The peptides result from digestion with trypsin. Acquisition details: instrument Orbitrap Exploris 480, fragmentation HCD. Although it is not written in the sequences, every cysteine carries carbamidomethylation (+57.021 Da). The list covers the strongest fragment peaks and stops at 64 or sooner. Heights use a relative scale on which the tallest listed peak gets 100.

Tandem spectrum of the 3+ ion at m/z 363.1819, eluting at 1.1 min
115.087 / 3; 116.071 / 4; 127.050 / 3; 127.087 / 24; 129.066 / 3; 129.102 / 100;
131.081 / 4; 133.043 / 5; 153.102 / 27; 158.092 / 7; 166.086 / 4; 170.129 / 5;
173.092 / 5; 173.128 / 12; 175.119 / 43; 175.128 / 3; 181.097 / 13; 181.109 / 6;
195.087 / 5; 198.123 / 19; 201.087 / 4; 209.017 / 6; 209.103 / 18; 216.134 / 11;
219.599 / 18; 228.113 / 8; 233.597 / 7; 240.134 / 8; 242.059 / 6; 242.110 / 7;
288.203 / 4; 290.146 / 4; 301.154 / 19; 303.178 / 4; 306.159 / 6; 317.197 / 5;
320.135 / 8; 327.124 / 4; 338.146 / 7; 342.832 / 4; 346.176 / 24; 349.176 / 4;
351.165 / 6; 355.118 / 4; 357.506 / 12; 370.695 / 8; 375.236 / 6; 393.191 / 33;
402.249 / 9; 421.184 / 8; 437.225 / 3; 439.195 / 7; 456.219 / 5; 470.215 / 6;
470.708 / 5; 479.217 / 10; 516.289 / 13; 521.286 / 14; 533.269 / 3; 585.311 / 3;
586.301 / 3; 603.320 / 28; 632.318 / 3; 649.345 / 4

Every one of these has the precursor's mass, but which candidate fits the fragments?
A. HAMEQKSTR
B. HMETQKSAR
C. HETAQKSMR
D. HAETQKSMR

Choose D, HAETQKSMR. For the b and y ions, the match counts are 2 for A, 1 for B, 6 for C and 8 for D.

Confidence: 0.99
Fragment ions:
158.092  y1-NH3
175.119  y1
181.109  a2
209.103  b2
306.159  y2
320.135  b3-H2O
338.146  b3
357.506  parent-NH3(3+)
393.191  y3
421.184  b4-H2O
439.195  b4
521.286  y4
632.318  y5-NH3
649.345  y5